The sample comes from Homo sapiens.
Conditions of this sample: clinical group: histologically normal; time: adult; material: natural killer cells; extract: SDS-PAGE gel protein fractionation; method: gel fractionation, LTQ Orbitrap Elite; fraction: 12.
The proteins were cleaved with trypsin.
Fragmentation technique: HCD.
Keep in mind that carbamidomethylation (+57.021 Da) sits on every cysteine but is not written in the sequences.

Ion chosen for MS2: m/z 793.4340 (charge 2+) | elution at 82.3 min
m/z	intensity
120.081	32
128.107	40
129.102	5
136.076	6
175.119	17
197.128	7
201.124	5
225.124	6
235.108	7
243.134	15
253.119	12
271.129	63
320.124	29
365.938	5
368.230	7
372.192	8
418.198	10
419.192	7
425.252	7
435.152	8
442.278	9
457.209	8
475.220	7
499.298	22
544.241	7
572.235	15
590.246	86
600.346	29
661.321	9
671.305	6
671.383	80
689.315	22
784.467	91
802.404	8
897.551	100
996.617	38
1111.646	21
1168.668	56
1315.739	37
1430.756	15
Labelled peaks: 175.119 (y_1 +R), 442.278 (y_4 +GPL), 499.298 (y_5 +G), 600.346 (y_6 +T), 671.383 (y_7 +A), 784.467 (y_8 +L), 897.551 (y_9 +L), 996.617 (y_10 +V), 1111.646 (y_11 +D), 1168.668 (y_12 +G), 1315.739 (y_13 +F), 1430.756 (y_14 +D), 271.129 (b_2 +[+42.0106]-LD), 418.198 (b_3 +F), 475.220 (b_4 +G), 590.246 (b_5 +D), 689.315 (b_6 +V), 802.404 (b_7 +L), 368.230 (y_3-17), 425.252 (y_4-17), 253.119 (b_2-18), 457.209 (b_4-18), 572.235 (b_5-18), 671.305 (b_6-18), 128.107 (a_1), 243.134 (a_2), 661.321 (a_6), 320.124 (DFG internal), 419.192 (FGDV internal), 435.152 (DFGD internal), 120.081 (imm. F)
Putative IDs:
1) [+42.0106]-LDFGDVLLATGGPLR | 0.99
Modified residues: acetylation on the N-terminus; Molecular formula: C72H116N18O22; Calculated mass: 1584.8512 Da; Precursor mass error: +1.4 ppm; Share of listed intensity explained: 94%; Taxon: Homo sapiens; Measured neutral mass: 1584.853 Da; Order not shown by the fragments: G12-L14